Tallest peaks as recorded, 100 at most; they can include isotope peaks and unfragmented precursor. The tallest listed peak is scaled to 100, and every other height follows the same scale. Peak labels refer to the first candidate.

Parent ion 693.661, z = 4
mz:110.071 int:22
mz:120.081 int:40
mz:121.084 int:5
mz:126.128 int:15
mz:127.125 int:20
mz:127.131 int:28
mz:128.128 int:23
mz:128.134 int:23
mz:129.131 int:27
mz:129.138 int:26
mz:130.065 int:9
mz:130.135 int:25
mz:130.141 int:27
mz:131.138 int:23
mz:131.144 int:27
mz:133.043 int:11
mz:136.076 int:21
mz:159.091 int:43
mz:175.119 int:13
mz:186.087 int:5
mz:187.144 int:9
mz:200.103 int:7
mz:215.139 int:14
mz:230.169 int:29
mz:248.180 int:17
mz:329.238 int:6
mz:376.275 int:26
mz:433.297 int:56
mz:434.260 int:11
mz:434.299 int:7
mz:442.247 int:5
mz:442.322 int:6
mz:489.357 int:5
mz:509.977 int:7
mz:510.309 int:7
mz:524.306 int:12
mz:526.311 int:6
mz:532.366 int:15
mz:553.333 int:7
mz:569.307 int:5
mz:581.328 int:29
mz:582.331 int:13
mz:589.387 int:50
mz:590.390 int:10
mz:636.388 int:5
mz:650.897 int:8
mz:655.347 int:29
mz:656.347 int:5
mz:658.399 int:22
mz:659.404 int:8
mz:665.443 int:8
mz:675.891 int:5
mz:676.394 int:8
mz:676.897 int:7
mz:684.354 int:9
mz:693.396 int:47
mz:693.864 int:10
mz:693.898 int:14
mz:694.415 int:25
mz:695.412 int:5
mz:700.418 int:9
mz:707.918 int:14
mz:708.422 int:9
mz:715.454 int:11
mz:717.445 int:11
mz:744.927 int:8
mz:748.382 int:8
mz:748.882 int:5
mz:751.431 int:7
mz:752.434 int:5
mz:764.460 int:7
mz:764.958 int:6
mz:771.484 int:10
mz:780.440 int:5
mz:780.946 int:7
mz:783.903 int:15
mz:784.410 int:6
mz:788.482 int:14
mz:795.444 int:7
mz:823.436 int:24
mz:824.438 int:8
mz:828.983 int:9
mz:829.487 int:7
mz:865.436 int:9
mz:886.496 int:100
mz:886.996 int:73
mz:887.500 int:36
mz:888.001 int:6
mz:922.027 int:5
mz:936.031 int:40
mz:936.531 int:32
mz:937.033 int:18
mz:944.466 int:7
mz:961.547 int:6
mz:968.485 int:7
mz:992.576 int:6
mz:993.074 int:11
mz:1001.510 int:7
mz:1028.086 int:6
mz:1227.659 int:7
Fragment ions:
* 376.275 = y1
* 433.297 = y2
* 532.366 = y3
* 589.387 = y4
* 717.445 = y5
* 788.482 = y6
* 329.238 = b1
* 442.322 = b2
* 658.399 = b4
* 771.484 = b5
* 650.897 = b8++
* 707.918 = b9++
* 764.460 = b10++
* 828.983 = b11++
* 936.031 = b13++
* 992.576 = b14++
* 1028.086 = b15++
* 700.418 = y5-NH3
* 230.169 = whole tag
* 126.128 = reporter ion
* 127.125 = reporter ion
* 127.131 = reporter ion
* 128.128 = reporter ion
* 128.134 = reporter ion
* 129.131 = reporter ion
* 129.138 = reporter ion
* 130.135 = reporter ion
* 130.141 = reporter ion
* 131.138 = reporter ion
* 131.144 = reporter ion
* 434.299 = y2 iso1
* 590.390 = y4 iso1
* 659.404 = b4 iso1
* 708.422 = b9++ iso1
* 764.958 = b10++ iso1
* 829.487 = b11++ iso1
* 936.531 = b13++ iso1
* 937.033 = b13++ iso2
* 993.074 = b14++ iso1
Rank 1: (tmt)-VISELN(deam)GK(tmt)NIEDVIAQGVGK(tmt)
How sure: 0.85
Other contenders: (tmt)-VISELNGK(tmt)N(deam)IEDVIAQGVGK(tmt) [0.05]
Mods: a TMT 6/10/11-plex tag on the N-terminus, deamidation on N6, a TMT 6/10/11-plex tag on K8 and a TMT 6/10/11-plex tag on K20
Calculated monoisotopic mass: 2770.6049 Da
Explained intensity: 45%
Backbone bonds with an ion: 15 of 19
Residues the ladder does not order: S3-E4, N6-K8, D12-V13

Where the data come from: The sample was prepared from Mus musculus. Sample conditions: strain: C57BL/6N; sex: male and female mixed in TMT set. Proteins were proteolysed with trypsin. Fragmentation was carried out by HCD, with Orbitrap Exploris 240 as the instrument.